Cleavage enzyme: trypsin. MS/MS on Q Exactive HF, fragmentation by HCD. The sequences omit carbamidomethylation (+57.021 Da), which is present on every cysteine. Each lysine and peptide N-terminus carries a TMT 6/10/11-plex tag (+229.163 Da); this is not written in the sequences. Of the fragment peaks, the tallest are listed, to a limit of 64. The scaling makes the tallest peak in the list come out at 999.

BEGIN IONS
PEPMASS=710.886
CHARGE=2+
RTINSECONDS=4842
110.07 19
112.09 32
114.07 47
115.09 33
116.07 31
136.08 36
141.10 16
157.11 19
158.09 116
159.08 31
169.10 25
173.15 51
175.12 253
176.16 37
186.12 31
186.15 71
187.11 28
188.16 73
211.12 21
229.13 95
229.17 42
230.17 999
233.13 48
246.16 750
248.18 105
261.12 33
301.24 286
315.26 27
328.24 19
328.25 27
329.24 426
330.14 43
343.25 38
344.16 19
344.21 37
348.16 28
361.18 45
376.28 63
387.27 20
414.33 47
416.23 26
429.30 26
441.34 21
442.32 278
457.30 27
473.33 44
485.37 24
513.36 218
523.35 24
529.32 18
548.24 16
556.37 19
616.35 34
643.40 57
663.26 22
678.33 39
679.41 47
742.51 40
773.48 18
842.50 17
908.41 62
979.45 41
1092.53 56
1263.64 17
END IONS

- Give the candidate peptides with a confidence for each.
  VIAPYSAEDAR
ID confidence: confident, 99%

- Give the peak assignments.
  112.09,imm(R-NH3)
136.08,imm(Y)
141.10,internal AP-CO
157.11,y1-H2O
158.09,y1-NH3
159.08,internal SA
169.10,internal AP
175.12,y1
229.13,y2-NH3
230.17,whole tag
233.13,internal PY-CO
246.16,y2
261.12,internal PY
301.24,a1
329.24,b1
330.14,internal PYS-H2O
344.16,y3-NH3
348.16,internal PYS
361.18,y3
414.33,a2
442.32,b2
485.37,a3
513.36,b3
548.24,internal PYSAE
663.26,internal PYSAED
773.48,b5
842.50,b6-H2O
908.41,y8
979.45,y9
1092.53,y10

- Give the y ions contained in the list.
  y1, y2, y3, y8, y9 and y10.

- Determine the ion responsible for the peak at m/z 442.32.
  Identity of m/z 442.32: b2 - the first 2 residues (VI), charge 1+.

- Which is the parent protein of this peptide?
  Pyruvate dehydrogenase E1 component subunit beta (EMIHUDRAFT_434751, R1F548), residues 176 to 186 (not unique: other genes encoding it, 2).